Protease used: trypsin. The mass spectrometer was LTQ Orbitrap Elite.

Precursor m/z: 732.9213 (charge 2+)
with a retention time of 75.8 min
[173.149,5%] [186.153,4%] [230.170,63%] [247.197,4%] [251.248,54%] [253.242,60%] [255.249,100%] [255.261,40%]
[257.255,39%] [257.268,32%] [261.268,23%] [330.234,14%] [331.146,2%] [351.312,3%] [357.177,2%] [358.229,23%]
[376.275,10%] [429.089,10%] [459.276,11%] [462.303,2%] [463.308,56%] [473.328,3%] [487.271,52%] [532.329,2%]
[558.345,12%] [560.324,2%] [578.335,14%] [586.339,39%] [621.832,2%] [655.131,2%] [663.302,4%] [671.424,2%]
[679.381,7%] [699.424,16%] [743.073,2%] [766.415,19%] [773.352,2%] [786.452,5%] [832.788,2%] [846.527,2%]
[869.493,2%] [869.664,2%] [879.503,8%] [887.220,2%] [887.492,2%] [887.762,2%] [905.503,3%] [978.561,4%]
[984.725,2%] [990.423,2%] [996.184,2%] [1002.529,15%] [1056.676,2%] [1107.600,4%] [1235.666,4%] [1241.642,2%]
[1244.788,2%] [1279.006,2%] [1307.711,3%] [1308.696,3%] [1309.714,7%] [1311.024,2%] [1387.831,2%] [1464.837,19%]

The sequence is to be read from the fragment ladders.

The precursor ion (m/z 732.9213, charge 2+) has a neutral mass of 1463.828 Da.

y ions in order from the C-terminus, measured from water plus a proton (19.018):
y1 376.275: +357.257 = K(+229.16)
y2 463.308: +87.033 = S
y3 578.335: +115.027 = tentatively D
y4 679.381: +101.046 = T
y5 766.415: +87.034 = S
y6 879.503: +113.088 = L/I
y7 978.561: +99.058 = V
y8 1107.600: +129.039 = E
From the last y ion up to MH+: 357.24 = Q with the terminal +229.16

b ladder as read from the N-terminus, with a proton (1.007) as the base:
b1 358.229: +357.222 = Q with the terminal +229.16
b2 487.271: +129.042 = E
b3 586.339: +99.068 = V
b4 699.424: +113.085 = L/I
b5 786.452: +87.028 = S
b7 1002.529: +216.077 = a gap that may be D + T, or E + S (this step gives no order)
From: last b ion; to: whole peptide (MH+ - H2O); difference: 444.30 = a gap that may be K(+229.16) + S (this step gives no order)

These steps get as far as [TMT6plex]-QEVLST<gap 115.027>SK[TMT6plex], leaving the gaps open. Leu and Ile weigh the same, so both are written L.

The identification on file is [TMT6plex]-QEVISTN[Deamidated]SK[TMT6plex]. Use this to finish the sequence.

115.027 Da is N[Deamidated], whose residues add up to 115.027.
Peptide mass: 1463.824 Da (calculated).

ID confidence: very strong, 99%
Explained peaks:
376.275 → y_1
463.308 → y_2
578.335 → y_3
679.381 → y_4
766.415 → y_5
879.503 → y_6
978.561 → y_7
1107.600 → y_8
358.229 → b_1
487.271 → b_2
586.339 → b_3
699.424 → b_4
786.452 → b_5
1002.529 → b_7
560.324 → y_3-H2O
869.493 → b_6-H2O
330.234 → a_1
459.276 → a_2
558.345 → a_3
671.424 → a_4
1464.837 → precursor
230.170 → cleaved tag